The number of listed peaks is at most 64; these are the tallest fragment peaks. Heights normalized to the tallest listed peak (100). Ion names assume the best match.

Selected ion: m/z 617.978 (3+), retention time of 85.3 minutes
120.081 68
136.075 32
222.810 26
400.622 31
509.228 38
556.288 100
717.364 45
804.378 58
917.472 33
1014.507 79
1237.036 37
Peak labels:
- y6, 717.364
- y7, 804.378
- y8, 917.472
- y9, 1014.507
- y10++, 556.288
- imm. F, 120.081
- imm. Y, 136.075
Proposed sequence: ETFSYLPPLSDDQIAR, good
Chemical formula: C83H126N20O28
Matched intensity: 76%
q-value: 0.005
Measured neutral mass: 1850.912 Da
Cleavage: one end was not made by the enzyme
Residues the ladder does not order: E1-L6, D11-R16

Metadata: Species in the dataset: Physcomitrium patens and Arabidopsis thaliana. The proteins were cleaved with trypsin. Acquisition was done on Q Exactive.